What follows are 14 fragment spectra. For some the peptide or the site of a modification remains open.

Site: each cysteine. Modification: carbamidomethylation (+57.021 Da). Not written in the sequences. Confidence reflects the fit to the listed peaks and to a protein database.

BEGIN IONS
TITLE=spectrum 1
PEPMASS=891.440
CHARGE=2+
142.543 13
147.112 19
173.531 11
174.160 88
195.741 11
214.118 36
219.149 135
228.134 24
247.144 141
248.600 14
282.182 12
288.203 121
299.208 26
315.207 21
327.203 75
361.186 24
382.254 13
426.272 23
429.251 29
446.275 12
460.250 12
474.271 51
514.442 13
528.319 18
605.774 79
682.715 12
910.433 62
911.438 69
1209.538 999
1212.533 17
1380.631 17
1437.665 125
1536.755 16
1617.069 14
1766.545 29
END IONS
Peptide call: VFVGGLPSDYSEQDLR 0.90
Identified fragments: 288.203 = y2, 910.433 = y7, 1209.538 = y10, 247.144 = b2, 219.149 = a2, 214.118 = int(VGG), 228.134 = int(GGL), 327.203 = int(VGGL), 361.186 = int(FVGG), 911.438 = y7 13C

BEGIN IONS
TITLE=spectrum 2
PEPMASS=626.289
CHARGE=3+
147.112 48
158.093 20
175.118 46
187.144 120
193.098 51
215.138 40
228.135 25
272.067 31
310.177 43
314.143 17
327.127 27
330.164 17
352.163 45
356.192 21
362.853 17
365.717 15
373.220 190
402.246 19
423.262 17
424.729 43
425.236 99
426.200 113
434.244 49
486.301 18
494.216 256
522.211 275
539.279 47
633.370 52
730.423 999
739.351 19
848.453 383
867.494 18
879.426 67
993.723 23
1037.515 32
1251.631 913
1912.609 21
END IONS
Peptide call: GANAMGYSNYPDNVIYK 0.90
Identified fragments: 147.112 = y1, 310.177 = y2, 423.262 = y3, 848.453 = y7, 424.729 = y7++, 314.143 = b4

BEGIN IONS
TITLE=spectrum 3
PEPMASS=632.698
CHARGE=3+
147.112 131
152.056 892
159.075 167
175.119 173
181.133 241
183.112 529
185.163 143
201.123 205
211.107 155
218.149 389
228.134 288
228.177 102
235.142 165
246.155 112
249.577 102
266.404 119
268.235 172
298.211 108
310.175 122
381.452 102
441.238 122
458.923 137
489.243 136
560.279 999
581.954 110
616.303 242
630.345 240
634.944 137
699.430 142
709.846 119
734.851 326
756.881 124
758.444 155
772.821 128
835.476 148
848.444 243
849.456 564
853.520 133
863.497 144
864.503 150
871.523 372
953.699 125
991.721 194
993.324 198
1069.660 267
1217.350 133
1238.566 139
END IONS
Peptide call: LNSANVEVVVIKPTVDAK 0.90
Identified fragments: 147.112 = y1, 218.149 = y2, 630.345 = y6, 758.444 = y7, 871.523 = y8, 1069.660 = y10, 228.134 = b2, 201.123 = y2-NH3, 853.520 = y8-H2O, 211.107 = b2-NH3, 298.211 = int(VVV)

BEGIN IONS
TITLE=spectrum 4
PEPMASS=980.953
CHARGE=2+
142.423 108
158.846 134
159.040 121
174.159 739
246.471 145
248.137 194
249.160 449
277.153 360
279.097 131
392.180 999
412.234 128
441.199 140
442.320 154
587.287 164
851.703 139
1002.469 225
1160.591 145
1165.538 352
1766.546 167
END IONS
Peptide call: YLDYIQYDSNVYNYK 0.90
Identified fragments: 587.287 = y4, 1002.469 = y8, 1165.538 = y9, 277.153 = b2, 392.180 = b3, 249.160 = a2

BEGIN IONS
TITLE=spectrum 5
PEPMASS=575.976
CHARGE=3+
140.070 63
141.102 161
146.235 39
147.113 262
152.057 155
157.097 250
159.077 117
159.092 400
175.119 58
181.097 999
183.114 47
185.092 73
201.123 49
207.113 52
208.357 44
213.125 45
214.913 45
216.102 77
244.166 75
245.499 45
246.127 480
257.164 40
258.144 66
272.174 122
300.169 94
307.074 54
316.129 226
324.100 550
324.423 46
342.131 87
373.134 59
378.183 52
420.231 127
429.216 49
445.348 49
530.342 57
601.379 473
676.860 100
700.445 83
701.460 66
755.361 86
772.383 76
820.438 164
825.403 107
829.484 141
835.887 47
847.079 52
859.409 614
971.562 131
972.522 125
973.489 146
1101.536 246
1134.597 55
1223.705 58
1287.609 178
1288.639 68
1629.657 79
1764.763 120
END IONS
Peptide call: SPEDQVVAAEVANLRK 0.90
Identified fragments: 147.113 = y1, 530.342 = y4, 601.379 = y5, 700.445 = y6, 829.484 = y7, 971.562 = y9, 185.092 = b2, 755.361 = b7, 157.097 = a2

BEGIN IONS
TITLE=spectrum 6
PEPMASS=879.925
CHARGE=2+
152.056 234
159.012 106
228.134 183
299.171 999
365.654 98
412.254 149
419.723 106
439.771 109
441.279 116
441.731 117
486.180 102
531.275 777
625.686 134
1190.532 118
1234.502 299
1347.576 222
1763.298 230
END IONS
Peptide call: INALLENDESEPGTEK 0.90
Identified fragments: 531.275 = y5, 1234.502 = y11, 1347.576 = y12, 228.134 = b2, 299.171 = b3, 412.254 = b4

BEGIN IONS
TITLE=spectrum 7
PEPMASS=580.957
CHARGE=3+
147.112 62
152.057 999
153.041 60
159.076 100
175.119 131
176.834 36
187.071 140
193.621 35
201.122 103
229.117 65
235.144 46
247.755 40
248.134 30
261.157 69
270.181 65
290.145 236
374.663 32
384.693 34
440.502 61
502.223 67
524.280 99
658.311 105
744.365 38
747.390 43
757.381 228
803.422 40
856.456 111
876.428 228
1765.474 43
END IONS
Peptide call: LDYVADAHVVGVPDDR 0.90
Identified fragments: 175.119 = y1, 290.145 = y2, 502.223 = y4, 658.311 = y6, 757.381 = y7, 856.456 = y8, 229.117 = b2, 201.122 = a2

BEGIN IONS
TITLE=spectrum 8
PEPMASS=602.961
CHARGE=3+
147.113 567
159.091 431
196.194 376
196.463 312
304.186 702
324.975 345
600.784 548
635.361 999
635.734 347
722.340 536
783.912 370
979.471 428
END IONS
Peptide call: HRELVYSAEDLEMSK 0.90
Identified fragments: 147.113 = y1, 722.340 = y6, 635.361 = b5, 600.784 = b10++

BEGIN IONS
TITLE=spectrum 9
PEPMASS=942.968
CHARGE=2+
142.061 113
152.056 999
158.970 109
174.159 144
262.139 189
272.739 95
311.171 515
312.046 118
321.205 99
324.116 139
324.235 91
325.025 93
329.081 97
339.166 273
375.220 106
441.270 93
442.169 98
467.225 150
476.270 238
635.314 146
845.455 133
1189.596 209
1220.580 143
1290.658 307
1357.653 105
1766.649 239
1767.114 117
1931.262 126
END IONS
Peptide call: [-17.0265]-QGAVQQTSQEQQLTLDK 0.90
Identified fragments: 262.139 = y2, 375.220 = y3, 476.270 = y4, 1189.596 = y10, 1290.658 = y11, 339.166 = b4, 467.225 = b5, 311.171 = a4

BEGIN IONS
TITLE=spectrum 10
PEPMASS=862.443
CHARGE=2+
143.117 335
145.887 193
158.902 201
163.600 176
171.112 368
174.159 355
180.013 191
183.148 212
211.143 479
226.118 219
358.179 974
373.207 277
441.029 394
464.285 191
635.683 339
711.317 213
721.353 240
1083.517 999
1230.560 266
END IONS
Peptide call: AVIPLM[+15.9949]PYGVYMPEK 0.90
Identified fragments: 373.207 = y3, 1083.517 = y9, 1230.560 = y10, 171.112 = b2, 143.117 = a2, 358.179 = int(PLM[+15.9949]), 711.317 = int(PYGVYM)

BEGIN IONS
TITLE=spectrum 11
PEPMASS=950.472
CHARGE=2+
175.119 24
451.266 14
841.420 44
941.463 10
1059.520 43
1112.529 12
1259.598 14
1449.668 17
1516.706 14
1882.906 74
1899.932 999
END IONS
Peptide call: NLREQFGVDNFEYLR 0.90
Identified fragments: 175.119 = y1, 451.266 = y3, 841.420 = y6, 1112.529 = y9, 1259.598 = y10, 1516.706 = y12, 1059.520 = b9, 1449.668 = b12, 941.463 = precursor-H2O++, 1899.932 = precursor

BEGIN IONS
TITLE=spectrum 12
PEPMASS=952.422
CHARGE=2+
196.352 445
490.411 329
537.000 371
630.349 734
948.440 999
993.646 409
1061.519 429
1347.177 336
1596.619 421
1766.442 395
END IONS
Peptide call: FSTGDDGYLCASPESVAK 0.60
Identified fragments: 630.349 = y6, 948.440 = y9, 1061.519 = y10

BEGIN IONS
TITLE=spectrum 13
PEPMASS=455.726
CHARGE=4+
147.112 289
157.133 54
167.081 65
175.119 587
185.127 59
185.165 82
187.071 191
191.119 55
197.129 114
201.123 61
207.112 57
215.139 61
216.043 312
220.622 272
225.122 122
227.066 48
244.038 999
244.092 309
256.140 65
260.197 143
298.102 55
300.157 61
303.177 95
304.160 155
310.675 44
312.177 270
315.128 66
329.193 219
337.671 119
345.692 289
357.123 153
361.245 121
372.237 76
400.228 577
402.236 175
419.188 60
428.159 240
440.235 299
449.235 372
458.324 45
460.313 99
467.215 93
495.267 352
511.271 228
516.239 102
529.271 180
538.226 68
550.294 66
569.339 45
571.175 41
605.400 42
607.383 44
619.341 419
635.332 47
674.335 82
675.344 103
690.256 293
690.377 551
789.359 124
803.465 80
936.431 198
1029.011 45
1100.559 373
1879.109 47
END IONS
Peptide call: DQAGPSFQGEIAGIHHR 0.99
Identified fragments: 175.119 = y1, 312.177 = y2, 449.235 = y3, 225.122 = y3++, 619.341 = y5, 690.377 = y6, 345.692 = y6++, 803.465 = y7, 402.236 = y7++, 495.267 = y9++, 244.092 = b2, 315.128 = b3, 1100.559 = y10-NH3, 550.294 = y10-H2O++, 227.066 = b2-NH3, 298.102 = b3-NH3, 538.226 = b6-H2O, 300.157 = int(GEI)

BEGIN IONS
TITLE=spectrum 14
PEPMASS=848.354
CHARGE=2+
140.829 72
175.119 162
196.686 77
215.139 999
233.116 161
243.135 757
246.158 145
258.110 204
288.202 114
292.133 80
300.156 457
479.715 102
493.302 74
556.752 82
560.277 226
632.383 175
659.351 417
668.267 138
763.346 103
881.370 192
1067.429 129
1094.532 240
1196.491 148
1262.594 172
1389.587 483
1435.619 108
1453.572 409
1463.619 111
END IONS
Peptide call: IEGAEEDASRM[+15.9949]EEVD 0.90
Identified fragments: 233.116 = y2, 881.370 = y7, 1067.429 = y9, 1196.491 = y10, 1453.572 = y13, 243.135 = b2, 300.156 = b3, 1463.619 = b13, 1389.587 = y13-CH4SO, 215.139 = a2, 258.110 = int(EGA)

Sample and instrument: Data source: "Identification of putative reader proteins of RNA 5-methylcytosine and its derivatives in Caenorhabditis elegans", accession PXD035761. Origin (species): Caenorhabditis elegans. Whole-worm lysate pulldown with biotinylated modified RNA baits; TCEP reduction, iodoacetamide alkylation, Lys-C/trypsin digestion, C18 desalting; nano RP-LC (50 cm EASY-Spray C18, 4 h gradient) on Q Exactive, DDA top-15 HCD; MaxQuant, iBAQ. Enzymatic digestion was performed using trypsin. Instrument: Q Exactive. The software merged each recognised isotope cluster into one peak at charge 1.